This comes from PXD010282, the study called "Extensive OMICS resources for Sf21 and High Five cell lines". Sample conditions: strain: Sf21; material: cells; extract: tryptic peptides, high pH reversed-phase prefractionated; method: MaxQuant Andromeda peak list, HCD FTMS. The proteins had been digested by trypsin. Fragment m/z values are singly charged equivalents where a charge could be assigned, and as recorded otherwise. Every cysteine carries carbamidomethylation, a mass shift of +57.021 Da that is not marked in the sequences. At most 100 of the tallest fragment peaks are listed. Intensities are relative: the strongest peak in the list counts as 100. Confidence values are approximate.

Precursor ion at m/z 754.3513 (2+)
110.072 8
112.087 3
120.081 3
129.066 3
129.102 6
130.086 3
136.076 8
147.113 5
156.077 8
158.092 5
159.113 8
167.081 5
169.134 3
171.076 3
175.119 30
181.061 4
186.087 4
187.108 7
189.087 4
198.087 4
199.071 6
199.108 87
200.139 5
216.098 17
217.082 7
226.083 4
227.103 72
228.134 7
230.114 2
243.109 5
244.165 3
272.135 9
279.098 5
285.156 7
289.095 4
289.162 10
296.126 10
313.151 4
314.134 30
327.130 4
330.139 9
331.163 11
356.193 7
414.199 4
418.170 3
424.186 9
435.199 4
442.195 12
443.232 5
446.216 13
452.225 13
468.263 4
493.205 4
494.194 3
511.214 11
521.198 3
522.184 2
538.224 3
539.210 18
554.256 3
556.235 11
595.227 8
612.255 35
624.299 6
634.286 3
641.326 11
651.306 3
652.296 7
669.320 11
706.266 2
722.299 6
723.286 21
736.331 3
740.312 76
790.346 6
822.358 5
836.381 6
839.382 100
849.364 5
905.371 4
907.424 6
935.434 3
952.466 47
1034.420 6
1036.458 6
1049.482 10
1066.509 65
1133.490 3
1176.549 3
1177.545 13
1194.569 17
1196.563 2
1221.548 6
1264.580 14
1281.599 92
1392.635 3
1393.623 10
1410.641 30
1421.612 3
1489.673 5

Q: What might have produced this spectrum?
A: {"PESQNLVQCYNR": "high, 99%"}

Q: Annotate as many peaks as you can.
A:
| m/z | ion |
|---|---|
| 112.09 | imm(R-NH3) |
| 136.08 | imm(Y) |
| 158.09 | y1-NH3 |
| 175.12 | y1 |
| 189.09 | int. ES-CO |
| 198.09 | int. SQ-H2O |
| 199.07 | int. ES-H2O |
| 199.11 | a2 |
| 200.14 | int. NL-CO |
| 216.10 | int. SQ |
| 217.08 | int. ES |
| 227.10 | b2 |
| 228.13 | int. NL |
| 243.11 | int. QN |
| 272.14 | y2-NH3 |
| 289.10 | int. QC |
| 289.16 | y2 |
| 296.13 | b3-H2O |
| 314.13 | b3 |
| 330.14 | int. SQN |
| 356.19 | int. QNL |
| 414.20 | a4 |
| 424.19 | b4-H2O |
| 435.20 | y3-NH3 |
| 442.20 | b4 |
| 452.23 | y3 |
| 538.22 | b5-H2O |
| 539.21 | b5-NH3 |
| 556.24 | b5 |
| 595.23 | y4-NH3 |
| 612.26 | y4 |
| 641.33 | a6 |
| 651.31 | b6-H2O |
| 652.30 | b6-NH3 |
| 669.32 | b6 |
| 723.29 | y5-NH3 |
| 740.31 | y5 |
| 822.36 | y6-NH3 |
| 839.38 | y6 |
| 935.43 | y7-NH3 |
| 952.47 | y7 |
| 1049.48 | y8-NH3 |
| 1066.51 | y8 |
| 1177.55 | y9-NH3 |
| 1194.57 | y9 |
| 1264.58 | y10-NH3 |
| 1281.60 | y10 |
| 1392.64 | y11-H2O |
| 1393.62 | y11-NH3 |
| 1410.64 | y11 |

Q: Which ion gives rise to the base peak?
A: m/z 839.382 corresponds to y6, i.e. the last 6 residues (VQCYNR), charge 1+.

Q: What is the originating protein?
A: SFRICE_016220 (SFRICE_016220, A0A2H1W2I8, Spodoptera frugiperda), residues 2 to 13; it is shared, with other genes numbering 1.

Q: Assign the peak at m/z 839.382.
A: m/z 839.382 is due to y6, that is, the last 6 residues (VQCYNR), charge 1+.

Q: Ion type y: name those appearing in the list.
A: y1, y2, y3, y4, y5, y6, y7, y8, y9, y10 and y11.